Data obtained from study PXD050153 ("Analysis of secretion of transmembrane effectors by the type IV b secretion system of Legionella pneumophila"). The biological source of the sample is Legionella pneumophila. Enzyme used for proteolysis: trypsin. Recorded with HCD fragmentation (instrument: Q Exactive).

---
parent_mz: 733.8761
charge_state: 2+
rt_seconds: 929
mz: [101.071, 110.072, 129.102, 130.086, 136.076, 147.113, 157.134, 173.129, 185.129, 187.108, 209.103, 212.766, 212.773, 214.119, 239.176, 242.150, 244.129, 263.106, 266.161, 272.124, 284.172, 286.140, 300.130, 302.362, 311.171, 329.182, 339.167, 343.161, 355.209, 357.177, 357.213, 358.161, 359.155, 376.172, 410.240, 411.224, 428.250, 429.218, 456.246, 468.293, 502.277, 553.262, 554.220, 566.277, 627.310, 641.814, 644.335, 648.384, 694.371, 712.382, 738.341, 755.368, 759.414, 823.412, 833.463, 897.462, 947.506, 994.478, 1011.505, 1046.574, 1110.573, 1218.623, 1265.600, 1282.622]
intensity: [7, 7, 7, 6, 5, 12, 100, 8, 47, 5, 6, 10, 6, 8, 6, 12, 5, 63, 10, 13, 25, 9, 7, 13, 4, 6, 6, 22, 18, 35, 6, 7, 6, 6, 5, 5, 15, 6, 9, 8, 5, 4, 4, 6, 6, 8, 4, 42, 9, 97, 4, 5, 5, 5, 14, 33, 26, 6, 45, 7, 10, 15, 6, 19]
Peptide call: AIGDVNGQPM(ox)LAHK - very high, 99%
PTMs: oxidation on M10
Calculated mass: 1465.7347 Da
Cleavages seen: 11 of 13
Species: Legionella pneumophila
Peaks accounted for: 147.11 y1+, 284.17 y2+, 355.21 y3+, 468.29 y4+, 712.38 y6+, 897.46 y8+, 1011.51 y9+, 1110.57 y10+, 1282.62 y12+, 641.81 y12++, 185.13 b2+, 242.15 b3+, 357.18 b4+, 456.25 b5+, 627.31 b7+, 755.37 b8+, 129.10 y1-H2O+, 130.09 y1-NH3+, 266.16 y2-H2O+, 648.38 y6-CH4SO+, 823.41 y7-NH3+, 833.46 y8-CH4SO+, 947.51 y9-CH4SO+, 994.48 y9-NH3+, 1046.57 y10-CH4SO+, 1218.62 y12-CH4SO+, 1265.60 y12-NH3+, 339.17 b4-H2O+, 553.26 b6-NH3+, 738.34 b8-NH3+, 157.13 a2+, 329.18 a4+, 428.25 a5+, 209.10 int AH, 214.12 int VN, 272.12 int GDV, 286.14 int IGD, 300.13 int NGQ, 429.22 int PM(ox)LA, 566.28 int PM(ox)LAH, 101.07 immonium Q, 110.07 immonium H